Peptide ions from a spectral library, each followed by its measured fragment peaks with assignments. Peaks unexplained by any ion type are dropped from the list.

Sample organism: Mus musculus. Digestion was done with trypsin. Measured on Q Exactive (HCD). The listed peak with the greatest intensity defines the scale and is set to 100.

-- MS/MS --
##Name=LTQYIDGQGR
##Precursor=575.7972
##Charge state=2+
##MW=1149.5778
Mass	I(rel) %	assignment
86.097	100	immonium L/I
808.396	61	y7
101.071	60	immonium Q
532.248	53	y5
417.221	46	y4
136.076	46	immonium Y
645.332	44	y6
187.144	34	a2
459.726	29	y8-H2O++
936.454	24	y8
84.045	23	immonium Q-NH3
325.188	20	b3-H2O
230.114	20	TQ internal
197.129	19	b2-H2O
215.139	19	b2
175.119	12	y1
919.427	11	y8-NH3
264.135	9	QY-CO internal
249.160	8	YI-CO internal
343.199	8	b3
232.141	8	y2
393.178	6	TQY internal
212.105	6	TQ-H2O internal
292.130	5	QY internal
201.124	5	ID-CO internal
506.262	5	b4
1037.494	4	y9
112.087	4	immonium R-NH3
478.265	4	a4
277.155	3	YI internal
360.196	3	y3
229.119	3	ID internal
215.116	3	y2-NH3
400.194	3	y4-NH3
Match confidence: 99%

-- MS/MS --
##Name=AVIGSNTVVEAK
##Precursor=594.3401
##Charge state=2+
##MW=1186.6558
Mass	I(rel) %	assignment
86.097	100	immonium L/I
143.118	51	a2
171.113	43	b2
129.102	38	y1-H2O
904.476	34	y9
147.113	15	y1
102.055	15	immonium E
1017.559	14	y10
84.081	13	immonium K-NH3
218.151	10	y2
84.045	10	immonium E-H2O
446.263	8	y4
847.448	8	y8
130.087	7	y1-NH3
760.417	5	y7
887.456	5	y9-NH3
509.281	5	y10++
347.194	4	y3
87.056	4	immonium N
201.123	4	y2-NH3
329.185	3	y3-H2O
258.145	3	IGS internal
284.196	3	b3
646.381	3	y6
545.334	3	y5
Match confidence: 99%

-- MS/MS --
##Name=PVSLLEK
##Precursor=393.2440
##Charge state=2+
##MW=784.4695
Mass	I(rel) %	assignment
86.097	100	immonium L/I
70.066	93	immonium P
169.134	44	a2
72.081	26	immonium V
215.139	21	LE-CO internal
129.102	20	y1-H2O
147.113	19	y1
84.081	19	immonium K-NH3
589.356	18	y5
197.129	13	b2
130.087	11	y1-NH3
243.134	10	LE internal
102.055	10	immonium E
688.425	10	y6
84.045	8	immonium E-H2O
201.124	8	SL internal
276.155	6	y2
258.146	6	y2-H2O
389.240	5	y3
397.245	4	b4
183.113	3	SL-H2O internal
314.207	3	SLL internal
284.162	3	b3
173.128	3	SL-CO internal
443.252	2	SLLE internal
369.250	2	a4
379.235	2	b4-H2O
60.045	1	immonium S
187.109	1	VS internal
159.112	1	VS-CO internal
Match confidence: 98%

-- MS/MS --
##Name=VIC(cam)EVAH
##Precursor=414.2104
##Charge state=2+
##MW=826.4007
Mass	I(rel) %	assignment
86.097	100	immonium L/I
72.081	85	immonium V
185.165	58	a2
156.077	33	y1
110.071	23	immonium H
615.256	22	y5
227.114	18	y2
84.045	10	immonium E-H2O
133.043	9	immonium C(cam)
102.055	9	immonium E
213.160	8	b2
389.150	7	C(cam)EV internal
290.080	6	C(cam)E internal
326.182	5	y3
143.118	4	VA-CO internal
460.187	4	C(cam)EVA internal
455.226	4	y4
364.673	3	y6++
308.132	3	y5++
728.339	3	y6
405.695	3	precursor-NH3++
171.113	3	VA internal
437.216	2	y4-H2O
262.086	2	C(cam)E-CO internal
209.104	2	y2-H2O
Match confidence: 99%